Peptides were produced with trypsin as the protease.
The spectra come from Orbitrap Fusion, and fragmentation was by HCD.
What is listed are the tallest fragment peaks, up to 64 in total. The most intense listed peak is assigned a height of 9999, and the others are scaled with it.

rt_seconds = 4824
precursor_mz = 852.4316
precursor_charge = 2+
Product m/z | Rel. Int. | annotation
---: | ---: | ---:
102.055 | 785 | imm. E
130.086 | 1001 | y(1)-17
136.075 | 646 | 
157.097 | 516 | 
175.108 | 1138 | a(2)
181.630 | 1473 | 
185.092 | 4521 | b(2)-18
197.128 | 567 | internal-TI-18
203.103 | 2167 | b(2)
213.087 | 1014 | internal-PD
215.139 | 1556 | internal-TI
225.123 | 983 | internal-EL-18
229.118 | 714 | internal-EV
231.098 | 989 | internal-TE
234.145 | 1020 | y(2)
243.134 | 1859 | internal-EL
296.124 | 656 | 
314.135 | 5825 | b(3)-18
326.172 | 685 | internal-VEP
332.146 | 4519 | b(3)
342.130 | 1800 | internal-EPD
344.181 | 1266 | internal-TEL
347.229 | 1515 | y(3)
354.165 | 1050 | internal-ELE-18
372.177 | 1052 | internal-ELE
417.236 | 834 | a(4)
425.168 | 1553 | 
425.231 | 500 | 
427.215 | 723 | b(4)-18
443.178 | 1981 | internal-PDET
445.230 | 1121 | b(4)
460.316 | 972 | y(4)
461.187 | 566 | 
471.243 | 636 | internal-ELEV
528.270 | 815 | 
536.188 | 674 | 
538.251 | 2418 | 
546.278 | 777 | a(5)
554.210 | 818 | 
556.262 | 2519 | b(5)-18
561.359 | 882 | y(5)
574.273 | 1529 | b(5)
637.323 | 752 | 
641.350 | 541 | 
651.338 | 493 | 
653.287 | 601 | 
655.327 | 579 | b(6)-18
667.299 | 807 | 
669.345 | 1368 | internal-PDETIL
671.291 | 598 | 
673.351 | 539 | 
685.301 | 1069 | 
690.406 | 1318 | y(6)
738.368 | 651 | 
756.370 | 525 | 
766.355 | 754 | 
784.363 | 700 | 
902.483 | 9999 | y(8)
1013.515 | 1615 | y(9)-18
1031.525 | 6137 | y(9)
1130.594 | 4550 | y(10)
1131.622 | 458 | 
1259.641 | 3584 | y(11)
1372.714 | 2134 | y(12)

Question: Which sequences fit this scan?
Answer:
1. TTELEVEPDETILSK, probability 99%

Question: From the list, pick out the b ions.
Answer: b2, b3, b4 and b5.

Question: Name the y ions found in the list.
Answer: y2, y3, y4, y5, y6, y8, y9, y10, y11 and y12.

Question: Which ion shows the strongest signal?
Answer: Peak at m/z 902.483, assigned y(8): the last 8 residues (PDETILSK), charge 1+.